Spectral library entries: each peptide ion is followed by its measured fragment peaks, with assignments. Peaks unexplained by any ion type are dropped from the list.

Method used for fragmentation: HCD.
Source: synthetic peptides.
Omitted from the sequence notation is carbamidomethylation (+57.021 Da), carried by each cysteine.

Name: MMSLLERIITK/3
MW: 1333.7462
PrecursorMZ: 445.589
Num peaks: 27
129.102 43 y1-H2O+
130.086 24 y1-NH3+
147.113 61 y1+
173.128 58 int SL-CO
201.123 33 int SL
219.079 17 int MS
230.150 23 y2-H2O+
235.093 220 a2+
248.160 105 y2+
263.088 65 b2+
314.153 19 int MSL-H2O
332.164 14 int MSL
350.120 10 b3+
361.245 15 y3+
380.238 15 y6++
436.782 63 y7++
439.914 33 prec-NH3+++
493.324 92 y8++
527.835 35 y9-H2O++
536.840 999 y9++
593.355 75 y10-H2O++
602.360 854 y10++
630.433 20 y5+
759.474 46 y6+
872.556 89 y7+
985.639 19 y8+
1072.681 20 y9+
Confidence: 0.99

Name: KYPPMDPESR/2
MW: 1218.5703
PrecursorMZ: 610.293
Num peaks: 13
175.119 57 y1+
262.151 42 y2+
292.166 90 b2+
300.155 30 b5-H2O++
416.186 30 y7++
441.182 36 int PPMD
464.713 999 y8++
488.247 109 y4+
546.247 108 y9++
732.339 55 b6+
831.370 80 y7+
928.418 296 y8+
1091.490 99 y9+
Confidence: 0.99